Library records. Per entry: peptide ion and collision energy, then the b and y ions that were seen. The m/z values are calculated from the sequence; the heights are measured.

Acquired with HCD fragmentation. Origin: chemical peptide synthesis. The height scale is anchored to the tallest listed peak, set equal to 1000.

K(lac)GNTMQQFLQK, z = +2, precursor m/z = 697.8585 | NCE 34
x=147.113 y=530 label=y1
x=258.145 y=1000 label=b2
x=275.171 y=398 label=y2
x=366.671 y=53 label=b6(2+)
x=372.188 y=603 label=b3
x=388.255 y=482 label=y3
x=473.235 y=223 label=b4
x=535.324 y=471 label=y4
x=604.276 y=93 label=b5
x=624.806 y=137 label=b10(2+)
x=663.382 y=264 label=y5
x=732.334 y=72 label=b6
x=791.441 y=245 label=y6
x=860.393 y=90 label=b7
x=922.482 y=432 label=y7
x=1007.461 y=89 label=b8
x=1023.529 y=311 label=y8
x=1120.546 y=190 label=b9
x=1137.572 y=298 label=y9
x=1194.594 y=527 label=y10

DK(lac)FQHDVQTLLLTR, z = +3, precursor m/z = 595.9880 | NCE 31
x=175.119 y=636 label=y1
x=251.671 y=44 label=y4(2+)
x=276.167 y=371 label=y2
x=316.150 y=571 label=b2
x=364.672 y=13 label=b5(2+)
x=389.251 y=738 label=y3
x=422.185 y=572 label=b6(2+)
x=471.719 y=82 label=b7(2+)
x=502.335 y=1000 label=y4
x=535.749 y=90 label=b8(2+)
x=586.273 y=51 label=b9(2+)
x=591.277 y=39 label=b4
x=598.343 y=249 label=y10(2+)
x=615.419 y=529 label=y5
x=642.815 y=17 label=b10(2+)
x=716.466 y=376 label=y6
x=728.336 y=136 label=b5
x=843.363 y=283 label=b6
x=844.525 y=242 label=y7
x=942.432 y=362 label=b7
x=943.594 y=80 label=y8
x=1070.490 y=33 label=b8
x=1171.538 y=44 label=b9

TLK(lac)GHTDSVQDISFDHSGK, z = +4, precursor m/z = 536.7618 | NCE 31
x=147.113 y=309 label=y1
x=204.134 y=131 label=y2
x=214.616 y=51 label=y4(2+)
x=215.139 y=342 label=b2
x=272.130 y=14 label=y5(2+)
x=291.166 y=178 label=y3
x=305.171 y=16 label=b5(2+)
x=345.664 y=47 label=y6(2+)
x=389.180 y=194 label=y7(2+)
x=415.255 y=72 label=b3
x=428.225 y=308 label=y4
x=440.546 y=24 label=y12(3+)
x=445.722 y=87 label=y8(2+)
x=456.725 y=117 label=b8(2+)
x=472.277 y=28 label=b4
x=503.235 y=78 label=y9(2+)
x=506.259 y=168 label=b9(2+)
x=543.252 y=265 label=y5
x=558.257 y=99 label=y15(3+)
x=567.265 y=106 label=y10(2+)
x=570.288 y=51 label=b10(2+)
x=609.336 y=37 label=b5
x=627.802 y=76 label=b11(2+)
x=643.969 y=187 label=y17(3+)
x=660.315 y=39 label=y12(2+)
x=684.344 y=17 label=b12(2+)
x=690.321 y=360 label=y6
x=710.383 y=52 label=b6
x=717.828 y=6 label=y13(2+)
x=777.353 y=1000 label=y7
x=825.410 y=25 label=b7
x=836.882 y=26 label=y15(2+)
x=865.392 y=10 label=y16(2+)
x=890.437 y=96 label=y8
x=912.442 y=53 label=b8
x=927.437 y=36 label=b16(2+)
x=1005.464 y=111 label=y9
x=1011.511 y=83 label=b9
x=1133.522 y=54 label=y10
x=1139.569 y=10 label=b10
x=1232.591 y=3 label=y11
x=1254.596 y=14 label=b11
x=1319.623 y=29 label=y12

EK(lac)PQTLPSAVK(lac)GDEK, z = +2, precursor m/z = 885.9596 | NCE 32
x=147.113 y=38 label=y1
x=276.155 y=69 label=y2
x=330.166 y=338 label=b2
x=391.182 y=11 label=y3
x=448.204 y=66 label=y4
x=501.759 y=6 label=y9(2+)
x=555.277 y=11 label=b4
x=648.320 y=125 label=y5
x=656.325 y=27 label=b5
x=721.380 y=258 label=y13(2+)
x=747.388 y=55 label=y6
x=769.409 y=14 label=b6
x=812.907 y=10 label=b14(2+)
x=818.425 y=41 label=y7
x=821.438 y=29 label=y14(2+)
x=905.457 y=33 label=y8
x=1002.510 y=1000 label=y9
x=1115.594 y=175 label=y10
x=1216.642 y=157 label=y11
x=1344.701 y=31 label=y12
x=1441.753 y=278 label=y13

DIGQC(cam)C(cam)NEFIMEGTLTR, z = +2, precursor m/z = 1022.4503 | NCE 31
x=175.119 y=93 label=y1
x=229.118 y=1000 label=b2
x=276.167 y=75 label=y2
x=286.140 y=141 label=b3
x=389.251 y=137 label=y3
x=414.198 y=69 label=b4
x=534.281 y=61 label=y9(2+)
x=547.320 y=76 label=y5
x=574.229 y=14 label=b5
x=676.362 y=232 label=y6
x=807.403 y=371 label=y7
x=908.395 y=13 label=y15(2+)
x=920.487 y=220 label=y8
x=977.345 y=68 label=b8
x=1067.555 y=57 label=y9
x=1124.414 y=32 label=b9
x=1196.598 y=68 label=y10
x=1310.641 y=133 label=y11
x=1368.538 y=25 label=b11
x=1470.672 y=11 label=y12
x=1630.702 y=100 label=y13

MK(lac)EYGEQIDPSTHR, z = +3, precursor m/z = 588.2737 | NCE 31
x=156.593 y=3 label=y2(2+)
x=175.119 y=406 label=y1
x=299.159 y=362 label=y5(2+)
x=332.164 y=169 label=b2
x=341.149 y=46 label=b5(2+)
x=356.672 y=41 label=y6(2+)
x=405.671 y=40 label=b6(2+)
x=413.226 y=71 label=y3
x=461.206 y=206 label=b3
x=469.700 y=5 label=b7(2+)
x=477.244 y=33 label=y8(2+)
x=500.258 y=100 label=y4
x=526.242 y=2 label=b8(2+)
x=541.765 y=5 label=y9(2+)
x=597.310 y=1000 label=y5
x=624.270 y=91 label=b4
x=651.807 y=6 label=y11(2+)
x=681.291 y=85 label=b5
x=712.337 y=294 label=y6
x=716.329 y=13 label=y12(2+)
x=810.334 y=143 label=b6
x=816.387 y=20 label=y13(2+)
x=825.421 y=101 label=y7
x=938.392 y=79 label=b7
x=953.480 y=13 label=y8
x=1051.476 y=2 label=b8
x=1082.522 y=8 label=y9
x=1139.544 y=5 label=y10
x=1166.503 y=6 label=b9
x=1302.607 y=2 label=y11

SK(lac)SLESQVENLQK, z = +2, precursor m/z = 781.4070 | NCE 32
x=147.113 y=359 label=y1
x=275.171 y=149 label=y2
x=288.155 y=1000 label=b2
x=375.187 y=806 label=b3
x=388.255 y=108 label=y3
x=466.240 y=203 label=b8(2+)
x=473.254 y=37 label=y8(2+)
x=488.271 y=73 label=b4
x=502.298 y=238 label=y4
x=631.341 y=303 label=y5
x=644.325 y=117 label=b11(2+)
x=704.346 y=101 label=b6
x=708.354 y=81 label=b12(2+)
x=730.409 y=168 label=y6
x=737.891 y=17 label=y12(2+)
x=832.405 y=8 label=b7
x=858.468 y=55 label=y7
x=931.473 y=49 label=b8
x=945.500 y=401 label=y8
x=1060.516 y=88 label=b9
x=1074.543 y=311 label=y9
x=1174.559 y=9 label=b10
x=1187.627 y=184 label=y10
x=1274.659 y=788 label=y11
x=1287.643 y=22 label=b11
x=1415.701 y=16 label=b12

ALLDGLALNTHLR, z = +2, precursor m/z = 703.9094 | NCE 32
x=175.119 y=1000 label=y1
x=185.128 y=638 label=b2
x=288.203 y=502 label=y2
x=298.213 y=31 label=b3
x=377.222 y=113 label=y6(2+)
x=412.741 y=32 label=y7(2+)
x=413.239 y=57 label=b4
x=470.261 y=111 label=b5
x=497.793 y=226 label=y9(2+)
x=526.310 y=104 label=y4
x=583.345 y=57 label=b6
x=611.849 y=89 label=y11(2+)
x=640.353 y=189 label=y5
x=654.382 y=7 label=b7
x=753.437 y=468 label=y6
x=767.466 y=17 label=b8
x=824.474 y=648 label=y7
x=937.558 y=108 label=y8
x=982.557 y=21 label=b10
x=994.579 y=365 label=y9
x=1109.606 y=400 label=y10
x=1222.690 y=120 label=y11
x=1335.774 y=34 label=y12

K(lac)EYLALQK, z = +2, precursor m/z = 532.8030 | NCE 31
x=147.113 y=250 label=y1
x=275.171 y=180 label=y2
x=286.692 y=103 label=y5(2+)
x=330.166 y=330 label=b2
x=388.255 y=161 label=y3
x=459.293 y=149 label=y4
x=493.229 y=358 label=b3
x=572.377 y=259 label=y5
x=606.313 y=13 label=b4
x=677.350 y=57 label=b5
x=735.440 y=1000 label=y6
x=790.435 y=31 label=b6
x=864.483 y=112 label=y7

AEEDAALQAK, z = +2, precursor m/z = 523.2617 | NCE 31
x=147.113 y=1000 label=y1
x=201.087 y=746 label=b2
x=218.150 y=190 label=y2
x=265.668 y=24 label=y5(2+)
x=301.187 y=42 label=y6(2+)
x=330.130 y=26 label=b3
x=346.208 y=135 label=y3
x=445.157 y=36 label=b4
x=459.293 y=237 label=y4
x=487.743 y=18 label=y9(2+)
x=516.194 y=6 label=b5
x=530.330 y=177 label=y5
x=587.231 y=35 label=b6
x=601.367 y=312 label=y6
x=716.394 y=338 label=y7
x=845.436 y=543 label=y8
x=974.479 y=30 label=y9